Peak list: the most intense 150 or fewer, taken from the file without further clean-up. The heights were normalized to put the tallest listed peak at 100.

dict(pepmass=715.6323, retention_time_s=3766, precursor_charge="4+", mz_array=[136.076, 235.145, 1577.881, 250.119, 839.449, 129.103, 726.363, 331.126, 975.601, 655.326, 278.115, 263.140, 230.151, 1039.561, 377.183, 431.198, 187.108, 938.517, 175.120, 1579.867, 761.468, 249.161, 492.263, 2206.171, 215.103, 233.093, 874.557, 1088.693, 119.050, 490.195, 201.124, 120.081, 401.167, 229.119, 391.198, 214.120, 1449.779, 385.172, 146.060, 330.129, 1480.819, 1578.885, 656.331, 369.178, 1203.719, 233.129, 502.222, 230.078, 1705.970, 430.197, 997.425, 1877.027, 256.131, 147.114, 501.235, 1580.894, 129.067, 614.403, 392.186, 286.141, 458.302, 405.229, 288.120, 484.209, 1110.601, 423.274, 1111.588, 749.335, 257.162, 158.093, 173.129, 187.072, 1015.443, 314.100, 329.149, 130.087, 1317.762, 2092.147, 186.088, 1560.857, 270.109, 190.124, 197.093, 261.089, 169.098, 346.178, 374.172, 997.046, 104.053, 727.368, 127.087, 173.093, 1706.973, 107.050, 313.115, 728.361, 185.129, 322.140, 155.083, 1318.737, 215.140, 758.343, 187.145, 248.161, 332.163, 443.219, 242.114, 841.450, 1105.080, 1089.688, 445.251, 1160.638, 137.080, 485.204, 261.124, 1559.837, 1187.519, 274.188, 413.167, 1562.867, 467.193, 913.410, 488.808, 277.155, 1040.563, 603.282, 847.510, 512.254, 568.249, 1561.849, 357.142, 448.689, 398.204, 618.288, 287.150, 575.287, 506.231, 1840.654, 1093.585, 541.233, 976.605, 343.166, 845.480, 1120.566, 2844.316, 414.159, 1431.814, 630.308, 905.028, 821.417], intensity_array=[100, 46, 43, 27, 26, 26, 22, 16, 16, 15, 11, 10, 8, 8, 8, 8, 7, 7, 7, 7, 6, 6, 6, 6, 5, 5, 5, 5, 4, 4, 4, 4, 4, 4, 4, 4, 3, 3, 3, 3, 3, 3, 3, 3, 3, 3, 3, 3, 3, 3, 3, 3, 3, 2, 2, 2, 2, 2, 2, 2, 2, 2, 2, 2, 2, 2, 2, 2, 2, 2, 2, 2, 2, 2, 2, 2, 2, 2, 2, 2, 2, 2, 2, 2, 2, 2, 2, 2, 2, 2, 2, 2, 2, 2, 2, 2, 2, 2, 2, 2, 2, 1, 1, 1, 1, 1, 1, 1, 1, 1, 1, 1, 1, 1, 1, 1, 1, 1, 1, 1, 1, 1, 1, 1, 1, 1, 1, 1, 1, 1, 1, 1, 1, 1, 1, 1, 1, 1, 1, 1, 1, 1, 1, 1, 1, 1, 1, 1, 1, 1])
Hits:
  YVNYIDVDATKPYNDITLFRPITK | 99%
Calculated monoisotopic mass: 2858.4854 Da | Precursor error: +5.1 ppm | Share of listed intensity explained: 62% | Bonds covered: 18 of 23 | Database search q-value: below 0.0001 | Neutral mass: 2858.500 Da | Order not fixed by the main ion series: Y1-V2, I5-D6, D8-T10, P21-I22
Ions assigned: 147.114 is y1, 248.161 is y2, 458.302 is y4, 614.403 is y5, 761.468 is y6, 874.557 is y7, 975.601 is y8, 1088.693 is y9, 1203.719 is y10, 1317.762 is y11, 1480.819 is y12, 1577.881 is y13, 1705.970 is y14, 997.046 is y17²⁺, 2092.147 is y18, 1160.638 is y20²⁺, 263.140 is b2, 377.183 is b3, 129.103 is y1-H2O, 130.087 is y1-NH3, 230.151 is y2-H2O, 1560.857 is y13-NH3, 235.145 is a2, 155.083 is internal AT-H2O, 173.093 is internal AT, 187.072 is internal DA, 187.108 is internal DV-CO, 187.145 is internal IT-CO, 201.124 is internal ID-CO, 214.120 is internal VN, 215.103 is internal DV, 215.140 is internal IT, 229.119 is internal ID, 230.078 is internal ND, 233.129 is internal PY-CO, 249.161 is internal YI-CO, 250.119 is internal NY-CO, 261.124 is internal PY, 270.109 is internal DAT-H2O, 277.155 is internal YI, 278.115 is internal NY, 286.141 is internal VDA, 288.120 is internal DAT, 330.129 is internal DVD, 343.166 is internal NDI, 391.198 is internal NYI, 392.186 is internal YID, 401.167 is internal DVDA, 443.219 is internal IDVD, 490.195 is internal PYND, 506.231 is internal NYID, 603.282 is internal PYNDI, 120.081 is immonium F, 136.076 is immonium Y, 137.080 is immonium Y iso1, 976.605 is y8 iso1, 1089.688 is y9 iso1, 1561.849 is y13-NH3 iso1, 1578.885 is y13 iso1, 1706.973 is y14 iso1
Likely co-fragmented peptide: TNDVAGDGTTTATVLAYSMVR (3+), giving 175.120 is y1, 274.188 is y2, 331.126 is b3, 405.229 is y3, 430.197 is b4, 492.263 is y4, 501.235 is b5, 655.326 is y5, 726.363 is y6, 839.449 is y7, 938.517 is y8, 1039.561 is y9, 1110.601 is y10

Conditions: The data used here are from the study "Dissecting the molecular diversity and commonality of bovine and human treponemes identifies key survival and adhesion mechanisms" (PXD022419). Conditions of this sample: material: cell pellet. Proteins were digested with trypsin. The instrument used was Q Exactive.